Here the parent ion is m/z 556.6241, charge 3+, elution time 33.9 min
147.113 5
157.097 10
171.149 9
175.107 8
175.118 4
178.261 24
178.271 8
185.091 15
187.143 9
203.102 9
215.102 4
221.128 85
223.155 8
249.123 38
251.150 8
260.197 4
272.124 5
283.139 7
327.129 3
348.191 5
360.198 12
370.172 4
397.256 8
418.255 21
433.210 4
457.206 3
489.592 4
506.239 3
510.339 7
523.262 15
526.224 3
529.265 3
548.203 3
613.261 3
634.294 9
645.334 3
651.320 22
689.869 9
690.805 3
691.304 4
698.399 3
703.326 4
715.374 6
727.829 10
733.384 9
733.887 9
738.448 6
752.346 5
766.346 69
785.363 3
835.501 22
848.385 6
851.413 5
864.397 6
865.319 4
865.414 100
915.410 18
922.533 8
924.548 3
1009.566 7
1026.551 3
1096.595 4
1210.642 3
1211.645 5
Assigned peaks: 147.113 is y1; 260.197 is y2; 397.256 is y3; 510.339 is y4; 738.448 is y6; 835.501 is y7; 418.255 is y7^2; 922.533 is y8; 1009.566 is y9; 1096.595 is y10; 1210.642 is y11; 689.869 is y13^2; 733.384 is y14^2; 203.102 is b2; 185.091 is b2-18; 272.124 is b3-18; 175.107 is a2; 283.139 is internal-PAN; 370.172 is internal-SPAN; 457.206 is internal-PANSS; 733.887 is y14^2 iso1
Peptide call: TTSPANSSSPEVIHLK 0.99
Chemical formula: C71H118N20O26; Precursor mass error: -1.3 ppm; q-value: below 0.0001; Protein match: Diacylglycerol kinase (DGKB, A0A096N1I6); Precursor neutral mass: 1666.850 Da; Residues the ladder does not order: P4-A5, E11-V12
Another precursor seems to contribute: TFVDQYGQR [z=2] - 175.118 is y1; 249.123 is b2; 348.191 is b3; 360.198 is y3; 523.262 is y4; 651.320 is y5; 766.346 is y6; 865.414 is y7

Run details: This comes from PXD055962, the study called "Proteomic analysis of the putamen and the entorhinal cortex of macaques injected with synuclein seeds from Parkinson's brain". Recorded for this sample: organism: Papio (baboon). Digested with trypsin. Instrument used: Orbitrap Fusion Lumos. Fragmentation used: HCD.